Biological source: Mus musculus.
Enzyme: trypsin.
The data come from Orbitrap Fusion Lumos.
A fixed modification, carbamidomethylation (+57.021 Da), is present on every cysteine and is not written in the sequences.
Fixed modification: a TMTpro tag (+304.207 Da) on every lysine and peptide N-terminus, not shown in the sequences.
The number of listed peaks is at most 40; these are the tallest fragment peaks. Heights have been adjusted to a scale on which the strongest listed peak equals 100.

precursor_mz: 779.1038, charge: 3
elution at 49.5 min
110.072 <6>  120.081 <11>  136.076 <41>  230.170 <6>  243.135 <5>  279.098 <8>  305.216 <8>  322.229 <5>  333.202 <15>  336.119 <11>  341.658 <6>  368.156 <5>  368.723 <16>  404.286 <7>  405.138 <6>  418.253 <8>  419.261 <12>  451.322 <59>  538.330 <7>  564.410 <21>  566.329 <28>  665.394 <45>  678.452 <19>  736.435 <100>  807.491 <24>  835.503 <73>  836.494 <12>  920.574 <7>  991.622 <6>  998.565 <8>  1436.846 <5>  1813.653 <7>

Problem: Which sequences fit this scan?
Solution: NFVAVYDGSSAIENLK
Confidence in the match: confident
Next best: none in contention

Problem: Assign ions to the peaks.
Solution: b4 (736.435); b5 (835.503); y1 (451.322); b3 (665.394); Imm-Y (136.076); b2 (566.329); y4 (807.491); y2 (564.410); y3 (678.452); b1 (419.261); Imm-F (120.081); YDG internal (336.119); YD internal (279.098); b6 (998.565); intact tag (305.216); a2 (538.330); y5 (920.574); y6 (991.622); IE internal (243.135)

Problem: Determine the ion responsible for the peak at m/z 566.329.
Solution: That's b2 at m/z 566.329, in other words the first 2 residues (NF), charge 1+.